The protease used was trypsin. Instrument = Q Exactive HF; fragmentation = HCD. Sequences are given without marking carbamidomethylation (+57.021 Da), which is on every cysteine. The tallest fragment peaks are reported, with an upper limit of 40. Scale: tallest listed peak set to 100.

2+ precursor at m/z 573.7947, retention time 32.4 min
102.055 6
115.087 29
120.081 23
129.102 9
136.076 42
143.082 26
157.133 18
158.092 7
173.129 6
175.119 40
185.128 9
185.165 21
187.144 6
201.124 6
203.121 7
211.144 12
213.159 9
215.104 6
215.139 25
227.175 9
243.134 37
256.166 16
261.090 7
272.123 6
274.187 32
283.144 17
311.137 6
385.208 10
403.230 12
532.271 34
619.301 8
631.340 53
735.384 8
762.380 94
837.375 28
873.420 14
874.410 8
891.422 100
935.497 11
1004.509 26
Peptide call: AAIEMVEEVR
Assignment confidence: almost certain
Formula: C48H83N13O17S
Monoisotopic mass: 1145.5751 Da
Error: -0.2 ppm
Matched intensity: 71%
Backbone bonds with an ion: 8 of 9
Neutral mass: 1145.575 Da
Order taken from the database: none
Interpreted peaks: 891.422 (y7); 762.380 (y6); 631.340 (y5); 175.119 (y1); 243.134 (internal IE); 532.271 (y4); 274.187 (y2); 115.087 (a2); 1004.509 (y8); 143.082 (b2); 215.139 (internal IE-CO); 157.133 (internal AI-CO); 256.166 (b3); 873.420 (y7-H2O); 403.230 (y3); 385.208 (b4); 185.128 (internal AI); 261.090 (internal EM); 158.092 (y1-NH3); 102.055 (E immonium)